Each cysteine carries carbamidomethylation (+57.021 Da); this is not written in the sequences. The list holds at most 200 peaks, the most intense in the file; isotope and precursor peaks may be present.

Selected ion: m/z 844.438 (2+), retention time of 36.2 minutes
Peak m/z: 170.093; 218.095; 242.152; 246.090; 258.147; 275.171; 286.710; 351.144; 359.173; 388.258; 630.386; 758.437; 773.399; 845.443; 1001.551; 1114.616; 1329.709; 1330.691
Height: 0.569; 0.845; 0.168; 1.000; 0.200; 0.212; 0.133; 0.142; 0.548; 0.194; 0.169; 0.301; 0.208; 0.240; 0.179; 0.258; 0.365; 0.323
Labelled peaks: y2 +QK = 275.171 | y3 +I = 388.258 | y5 +EI = 630.386 | y6 +Q = 758.437 | y9 +NEI = 1114.616 | y11 +SQ = 1329.709 | b2 +NM = 246.090 | b3 +I = 359.173 | y2-NH3 = 258.147 | a2 = 218.095 | internal IQ = 242.152
Ranked matches:
1. NMISQNEIQEIIQK (prob. 0.99)
Modified residues: none
Chemical formula: C71H122N20O25S
Bonds covered: 7 of 13
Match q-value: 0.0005
Order taken from the database: N1-M2, S4-Q5, N6-I8, E10-I11, Q13-K14

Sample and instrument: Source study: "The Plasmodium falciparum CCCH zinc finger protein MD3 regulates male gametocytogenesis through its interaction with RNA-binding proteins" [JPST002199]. Experimental condition: organism: Plasmodium falciparum. The digest was prepared with trypsin. Ion dissociation was performed by HCD.